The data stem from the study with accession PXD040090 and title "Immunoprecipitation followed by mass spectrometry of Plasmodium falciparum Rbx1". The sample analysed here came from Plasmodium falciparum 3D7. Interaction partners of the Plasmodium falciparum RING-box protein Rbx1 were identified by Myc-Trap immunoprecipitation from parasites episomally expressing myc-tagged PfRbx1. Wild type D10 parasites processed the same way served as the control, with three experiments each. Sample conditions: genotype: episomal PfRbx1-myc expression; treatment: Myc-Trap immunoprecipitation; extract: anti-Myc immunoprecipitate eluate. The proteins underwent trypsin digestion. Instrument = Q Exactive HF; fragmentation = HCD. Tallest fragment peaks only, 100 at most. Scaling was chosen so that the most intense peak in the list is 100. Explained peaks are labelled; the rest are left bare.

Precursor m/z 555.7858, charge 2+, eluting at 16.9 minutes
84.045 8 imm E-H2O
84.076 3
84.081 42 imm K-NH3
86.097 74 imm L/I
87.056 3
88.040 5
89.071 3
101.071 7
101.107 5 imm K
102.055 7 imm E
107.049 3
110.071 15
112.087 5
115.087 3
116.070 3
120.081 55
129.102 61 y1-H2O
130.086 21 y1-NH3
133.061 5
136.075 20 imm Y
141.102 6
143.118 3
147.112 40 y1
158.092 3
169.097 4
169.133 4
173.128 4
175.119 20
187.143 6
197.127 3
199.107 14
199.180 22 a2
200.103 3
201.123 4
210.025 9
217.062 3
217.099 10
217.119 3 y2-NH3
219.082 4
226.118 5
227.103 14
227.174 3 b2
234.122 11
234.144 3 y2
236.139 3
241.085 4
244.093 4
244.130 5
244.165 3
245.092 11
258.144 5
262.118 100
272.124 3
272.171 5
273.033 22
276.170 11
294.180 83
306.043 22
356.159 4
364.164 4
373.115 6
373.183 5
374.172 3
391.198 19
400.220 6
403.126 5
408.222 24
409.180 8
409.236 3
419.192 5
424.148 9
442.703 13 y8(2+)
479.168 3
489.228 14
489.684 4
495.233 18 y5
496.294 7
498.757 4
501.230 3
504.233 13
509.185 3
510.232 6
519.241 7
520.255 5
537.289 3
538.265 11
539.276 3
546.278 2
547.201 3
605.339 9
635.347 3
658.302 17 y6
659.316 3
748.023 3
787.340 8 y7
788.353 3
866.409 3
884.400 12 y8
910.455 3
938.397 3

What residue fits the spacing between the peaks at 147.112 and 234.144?
The step is 87.032; serine (S) has residue mass 87.032 and matches it.

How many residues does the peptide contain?
Peptide length = 10 residues.

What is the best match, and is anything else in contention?
IIPEYSSSSK (confidence 0.98)